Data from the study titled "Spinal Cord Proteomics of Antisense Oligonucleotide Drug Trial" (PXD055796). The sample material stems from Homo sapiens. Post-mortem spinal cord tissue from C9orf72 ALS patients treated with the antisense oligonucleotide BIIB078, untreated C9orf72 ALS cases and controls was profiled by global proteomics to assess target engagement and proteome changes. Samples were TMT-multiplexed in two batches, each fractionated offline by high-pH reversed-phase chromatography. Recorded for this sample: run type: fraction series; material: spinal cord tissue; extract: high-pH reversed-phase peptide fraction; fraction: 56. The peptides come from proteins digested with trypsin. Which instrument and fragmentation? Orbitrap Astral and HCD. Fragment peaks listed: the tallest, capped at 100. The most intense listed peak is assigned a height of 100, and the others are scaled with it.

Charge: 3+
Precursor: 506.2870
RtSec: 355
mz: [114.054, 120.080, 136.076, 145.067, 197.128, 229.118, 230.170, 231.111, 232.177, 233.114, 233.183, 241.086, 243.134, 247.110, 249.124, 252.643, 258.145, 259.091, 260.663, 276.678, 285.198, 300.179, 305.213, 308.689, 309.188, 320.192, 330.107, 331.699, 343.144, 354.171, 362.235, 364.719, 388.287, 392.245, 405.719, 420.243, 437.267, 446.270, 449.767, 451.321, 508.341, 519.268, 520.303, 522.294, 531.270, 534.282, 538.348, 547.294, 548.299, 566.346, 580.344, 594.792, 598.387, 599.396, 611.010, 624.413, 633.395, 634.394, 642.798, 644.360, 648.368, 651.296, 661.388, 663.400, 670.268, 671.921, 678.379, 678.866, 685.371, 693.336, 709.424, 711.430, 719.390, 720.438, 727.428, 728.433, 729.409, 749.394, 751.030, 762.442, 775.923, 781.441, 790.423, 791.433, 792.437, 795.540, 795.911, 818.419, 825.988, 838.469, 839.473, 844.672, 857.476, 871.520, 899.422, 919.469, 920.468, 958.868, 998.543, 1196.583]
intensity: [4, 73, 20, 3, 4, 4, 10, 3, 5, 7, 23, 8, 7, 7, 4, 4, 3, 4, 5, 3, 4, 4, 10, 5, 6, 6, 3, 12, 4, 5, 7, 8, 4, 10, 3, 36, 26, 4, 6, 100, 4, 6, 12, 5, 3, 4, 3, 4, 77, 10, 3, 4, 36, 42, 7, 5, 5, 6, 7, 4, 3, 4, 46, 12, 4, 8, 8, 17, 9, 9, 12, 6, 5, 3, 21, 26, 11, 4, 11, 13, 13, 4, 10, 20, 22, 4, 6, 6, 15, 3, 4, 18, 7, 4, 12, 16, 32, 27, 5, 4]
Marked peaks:
| m/z | ion |
|---|---|
| 451.32 | y1 +K[TMTpro] |
| 598.39 | y2 +F |
| 727.43 | y3 +E |
| 420.24 | b1 +[TMTpro]-D |
| 548.30 | b2 +Q |
| 661.39 | b3 +L |
| 790.42 | b4 +E |
| 919.47 | b5 +E |
| 709.42 | y3-H2O |
| 838.47 | y4-H2O |
| 531.27 | b2-NH3 |
| 644.36 | b3-NH3 |
| 392.25 | a1 |
| 520.30 | a2 |
| 633.40 | a3 |
| 120.08 | F immonium |
| 305.21 | intact tag |
Sequences that fit: {"[TMTpro]-DQLEEFK[TMTpro]": "50%", "[TMTpro]-DQIEEFK[TMTpro]": "50%"}